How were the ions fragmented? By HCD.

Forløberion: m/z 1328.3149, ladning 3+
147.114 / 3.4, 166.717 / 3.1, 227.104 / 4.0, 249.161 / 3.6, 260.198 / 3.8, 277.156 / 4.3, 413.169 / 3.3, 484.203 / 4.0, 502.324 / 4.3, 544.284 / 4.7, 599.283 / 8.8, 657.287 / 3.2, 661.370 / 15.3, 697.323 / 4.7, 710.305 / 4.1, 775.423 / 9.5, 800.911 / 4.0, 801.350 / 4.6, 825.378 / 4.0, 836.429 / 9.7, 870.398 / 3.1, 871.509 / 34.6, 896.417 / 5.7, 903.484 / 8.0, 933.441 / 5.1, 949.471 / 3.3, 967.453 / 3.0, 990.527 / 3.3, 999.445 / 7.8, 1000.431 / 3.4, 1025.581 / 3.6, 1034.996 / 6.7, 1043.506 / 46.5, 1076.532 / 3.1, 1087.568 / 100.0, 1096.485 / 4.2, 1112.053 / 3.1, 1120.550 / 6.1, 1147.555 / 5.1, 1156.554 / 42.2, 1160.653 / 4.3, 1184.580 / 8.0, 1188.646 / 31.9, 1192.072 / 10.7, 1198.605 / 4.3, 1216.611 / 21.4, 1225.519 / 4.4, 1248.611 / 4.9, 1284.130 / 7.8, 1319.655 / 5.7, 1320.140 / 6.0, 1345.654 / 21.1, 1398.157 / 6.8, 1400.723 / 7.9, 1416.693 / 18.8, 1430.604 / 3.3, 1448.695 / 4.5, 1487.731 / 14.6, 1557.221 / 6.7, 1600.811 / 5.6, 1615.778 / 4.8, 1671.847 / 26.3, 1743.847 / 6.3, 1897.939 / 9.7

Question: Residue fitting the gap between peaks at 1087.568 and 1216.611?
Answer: Here the gap is 129.043, a match for glutamate (E) with its residue mass of 129.043.

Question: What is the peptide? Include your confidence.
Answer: YIVERPLPGYPDAEAPEPSSAGAQAAEEPSGAGSEELIK (99%)

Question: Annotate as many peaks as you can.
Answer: {"147.114": "y1+", "260.198": "y2+", "502.324": "y4+", "775.423": "y7+", "903.484": "y9+", "1087.568": "y11+", "544.284": "y11++", "1216.611": "y12+", "1345.654": "y13+", "1416.693": "y14+", "1487.731": "y15+", "1615.778": "y16+", "1743.847": "y18+", "1043.506": "y22++", "1156.554": "y24++", "1192.072": "y25++", "1398.157": "y29++", "277.156": "b2+", "661.370": "b5+", "871.509": "b7+", "1025.581": "b9+", "1188.646": "b10+", "1400.723": "b12+", "1600.811": "b14+", "800.911": "b14++", "1671.847": "b15+", "836.429": "b15++", "1897.939": "b17+", "949.471": "b17++", "1120.550": "b21++", "1184.580": "b23++", "1248.611": "b24++", "1284.130": "b25++", "1319.655": "b26++", "1448.695": "b28++", "1198.605": "y12-H2O+", "1034.996": "y22-NH3++", "1147.555": "y24-H2O++", "249.161": "a2+", "1160.653": "a10+", "227.104": "internal PE", "413.169": "internal PDAE", "484.203": "internal PDAEA"}